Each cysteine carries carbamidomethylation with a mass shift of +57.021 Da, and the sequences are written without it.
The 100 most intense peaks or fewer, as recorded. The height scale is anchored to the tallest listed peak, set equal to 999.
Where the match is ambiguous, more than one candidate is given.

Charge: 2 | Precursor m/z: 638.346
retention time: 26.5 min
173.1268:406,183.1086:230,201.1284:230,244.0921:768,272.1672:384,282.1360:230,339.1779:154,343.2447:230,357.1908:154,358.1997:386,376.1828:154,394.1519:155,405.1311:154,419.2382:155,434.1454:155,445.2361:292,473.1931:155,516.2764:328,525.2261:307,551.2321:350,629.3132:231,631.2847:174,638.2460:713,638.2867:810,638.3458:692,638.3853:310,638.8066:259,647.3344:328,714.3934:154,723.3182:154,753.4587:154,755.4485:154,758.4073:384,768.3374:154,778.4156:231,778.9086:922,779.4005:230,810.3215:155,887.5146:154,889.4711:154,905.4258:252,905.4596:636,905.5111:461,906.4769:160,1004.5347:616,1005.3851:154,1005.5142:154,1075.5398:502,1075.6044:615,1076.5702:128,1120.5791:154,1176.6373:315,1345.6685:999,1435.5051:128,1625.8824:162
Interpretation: VTAVFELASPNK, probability 99%
Mods: none
Calculated monoisotopic mass: 1274.6871 Da
Share of listed intensity explained: 37%
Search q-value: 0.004
Neutral mass: 1274.677 Da
Residues whose order the peaks leave open: P10-K12
Fragment annotation: 638.3458 is prec++, 905.4596 is y8, 1004.5347 is y9, 1075.6044 is y10, 173.1268 is a2, 358.1997 is y3, 272.1672 is b3, 758.4073 is y7, 516.2764 is y5, 647.3344 is b6, 1176.6373 is y11, 445.2361 is y4, 629.3132 is b6-H2O, 183.1086 is b2-H2O, 201.1284 is b2, 906.4769 is y8 iso1, 376.1828 is internal-VFE

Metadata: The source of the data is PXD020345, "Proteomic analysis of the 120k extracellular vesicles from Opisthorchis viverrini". The sample was prepared from Opisthorchis viverrini. Sample conditions: material: 120k extracellular vesicles from adult worm excretory/secretory products; medium: RPMI 1640 with 1% glucose; fraction: gel slice 5. The protease here was trypsin. Measurements were performed with TripleTOF 6600 as the instrument.